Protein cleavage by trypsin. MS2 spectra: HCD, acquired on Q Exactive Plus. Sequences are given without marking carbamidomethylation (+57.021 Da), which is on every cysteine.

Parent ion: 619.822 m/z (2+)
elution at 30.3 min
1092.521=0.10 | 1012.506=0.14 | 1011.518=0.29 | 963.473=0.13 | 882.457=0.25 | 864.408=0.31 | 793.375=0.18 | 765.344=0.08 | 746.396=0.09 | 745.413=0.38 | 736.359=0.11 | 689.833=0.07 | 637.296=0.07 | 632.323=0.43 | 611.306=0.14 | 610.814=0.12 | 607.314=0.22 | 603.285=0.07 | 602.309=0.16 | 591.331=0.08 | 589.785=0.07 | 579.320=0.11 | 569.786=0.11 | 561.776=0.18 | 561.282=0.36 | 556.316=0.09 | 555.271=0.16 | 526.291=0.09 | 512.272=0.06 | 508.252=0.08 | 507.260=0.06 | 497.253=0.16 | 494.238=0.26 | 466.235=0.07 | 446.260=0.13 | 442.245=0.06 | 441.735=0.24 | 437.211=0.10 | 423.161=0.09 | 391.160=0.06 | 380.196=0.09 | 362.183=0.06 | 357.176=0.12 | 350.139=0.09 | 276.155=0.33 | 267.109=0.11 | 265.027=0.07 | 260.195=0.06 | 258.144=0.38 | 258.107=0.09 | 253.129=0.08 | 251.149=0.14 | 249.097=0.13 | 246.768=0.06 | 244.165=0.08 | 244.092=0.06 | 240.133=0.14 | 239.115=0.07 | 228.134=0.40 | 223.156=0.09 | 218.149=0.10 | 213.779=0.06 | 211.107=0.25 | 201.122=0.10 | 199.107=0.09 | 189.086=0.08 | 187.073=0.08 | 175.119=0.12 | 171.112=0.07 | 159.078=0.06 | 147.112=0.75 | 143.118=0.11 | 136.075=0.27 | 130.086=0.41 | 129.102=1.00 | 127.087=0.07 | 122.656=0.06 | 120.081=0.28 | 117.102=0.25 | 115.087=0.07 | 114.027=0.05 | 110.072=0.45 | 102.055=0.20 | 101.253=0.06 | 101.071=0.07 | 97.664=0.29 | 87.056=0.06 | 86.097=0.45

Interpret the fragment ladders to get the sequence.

Converting the precursor at m/z 619.822 (2+) to neutral mass gives 1237.629 Da.

Stepping through the y ions from the C-terminus, beginning from water plus a proton (19.018):
y1 147.112: +128.094 = K
y2 276.155: +129.043 = E
y4 446.260: +170.105 = maybe A + V, or G + L/I; order not shown
y5 561.282: +115.022 = D
y6 632.323: +71.041 = A
y7 745.413: +113.090 = L/I
y8 882.457: +137.044 = H
y9 1011.518: +129.061 = E
Gap between the last y ion and the whole peptide (MH+): 227.12 = maybe A + R, or L/I + N, or Q + V; order not shown

From a start of one proton (1.007), the b ions read from the N-terminal end:
b2 228.134: +227.127 = maybe A + R, or L/I + N, or Q + V; order not shown
b3 357.176: +129.042 = E
b4 494.238: +137.062 = H
b5 607.314: +113.076 = L/I
b ion 793.375: +186.061 = maybe W, or A + D, or E + G; order not shown
b ion 864.408: +71.033 = A
b ion 963.473: +99.065 = V
b ion 1092.521: +129.048 = E
Remainder from the last b ion to MH+ minus water: 128.11 = K

Partial sequence: <gap 227.127>EHLADAVEK. L stands for leucine or isoleucine, which have the same mass.

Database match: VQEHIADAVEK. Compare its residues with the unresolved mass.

Gap 227.127 -> VQ (227.127)
Whole peptide: calculated 1237.630 Da, measured 1237.629.

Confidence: 0.99
Matched peaks: {"Imm-L/I": 86.097, "Imm-Q": 101.071, "Imm-E": 102.055, "Imm-H": 110.072, "y1-H2O": 129.102, "y1-NH3": 130.086, "AV-CO internal": 143.118, "y1": 147.112, "AV internal": 171.112, "b2-NH3": 211.107, "HI-CO internal": 223.156, "b2": 228.134, "EH-CO internal": 239.115, "EH-H2O internal": 249.097, "HI internal": 251.149, "QE internal": 258.107, "y2-H2O": 258.144, "EH internal": 267.109, "y2": 276.155, "b3": 357.176, "HIAD internal": 437.211, "y8^2": 441.735, "y4": 446.260, "b4": 494.238, "y9-H2O^2": 497.253, "QEHI internal": 508.252, "y5": 561.282, "y10-NH3^2": 561.776, "a5": 579.320, "b5": 607.314, "prec-H2O^2": 610.814, "prec-NH3^2": 611.306, "y6": 632.323, "y7": 745.413, "b7": 793.375, "b8": 864.408, "y8": 882.457, "b9": 963.473, "y9": 1011.518, "b10": 1092.521}